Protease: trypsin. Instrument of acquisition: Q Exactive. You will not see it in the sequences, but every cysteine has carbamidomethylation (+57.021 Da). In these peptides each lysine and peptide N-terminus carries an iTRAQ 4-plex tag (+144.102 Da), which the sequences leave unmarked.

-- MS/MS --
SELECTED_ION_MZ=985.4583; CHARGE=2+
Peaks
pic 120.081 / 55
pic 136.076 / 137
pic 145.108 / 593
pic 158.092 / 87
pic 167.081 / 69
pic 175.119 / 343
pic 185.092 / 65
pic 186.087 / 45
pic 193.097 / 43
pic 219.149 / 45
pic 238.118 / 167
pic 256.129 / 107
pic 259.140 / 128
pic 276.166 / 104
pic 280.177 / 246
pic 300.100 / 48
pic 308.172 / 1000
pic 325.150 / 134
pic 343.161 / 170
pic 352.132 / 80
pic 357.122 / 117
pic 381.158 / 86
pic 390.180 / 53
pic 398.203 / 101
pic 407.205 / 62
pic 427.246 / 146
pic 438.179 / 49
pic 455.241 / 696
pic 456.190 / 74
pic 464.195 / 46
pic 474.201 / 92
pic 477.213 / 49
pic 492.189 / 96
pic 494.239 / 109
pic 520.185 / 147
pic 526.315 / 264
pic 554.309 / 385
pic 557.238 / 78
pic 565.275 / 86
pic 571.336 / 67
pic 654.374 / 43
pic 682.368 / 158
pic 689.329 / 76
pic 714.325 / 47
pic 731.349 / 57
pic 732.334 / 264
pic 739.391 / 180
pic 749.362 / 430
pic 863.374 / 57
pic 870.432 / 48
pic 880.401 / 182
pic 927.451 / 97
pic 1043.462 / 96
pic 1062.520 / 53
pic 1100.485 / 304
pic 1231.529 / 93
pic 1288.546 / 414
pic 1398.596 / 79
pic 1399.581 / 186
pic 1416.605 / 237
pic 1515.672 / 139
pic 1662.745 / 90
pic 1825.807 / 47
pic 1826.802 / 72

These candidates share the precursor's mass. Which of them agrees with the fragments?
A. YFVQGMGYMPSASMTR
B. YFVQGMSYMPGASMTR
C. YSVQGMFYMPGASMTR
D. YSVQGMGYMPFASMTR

A, sequence YFVQGMGYMPSASMTR. Compare the matched b and y ions: 21 for A, 17 for B, 7 for C and 7 for D.

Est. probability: 99%
Fragment ions: 175.119 y1, 276.166 y2, 407.205 y3, 494.239 y4, 565.275 y5, 749.362 y7, 880.401 y8, 1043.462 y9, 1100.485 y10, 1231.529 y11, 1288.546 y12, 1416.605 y13, 1515.672 y14, 1662.745 y15, 308.172 b1, 455.241 b2, 554.309 b3, 682.368 b4, 739.391 b5, 870.432 b6, 927.451 b7, 158.092 y1-NH3, 259.140 y2-NH3, 390.180 y3-NH3, 477.213 y4-NH3, 731.349 y7-H2O, 732.334 y7-NH3, 863.374 y8-NH3, 1398.596 y13-H2O, 1399.581 y13-NH3, 280.177 a1, 427.246 a2, 526.315 a3, 654.374 a4, 167.081 internal PS-H2O, 185.092 internal PS, 186.087 internal QG, 238.118 internal PSA-H2O, 256.129 internal PSA, 343.161 internal PSAS, 352.132 internal MGY, 474.201 internal PSASM, 120.081 imm F, 136.076 imm Y, 145.108 cleaved tag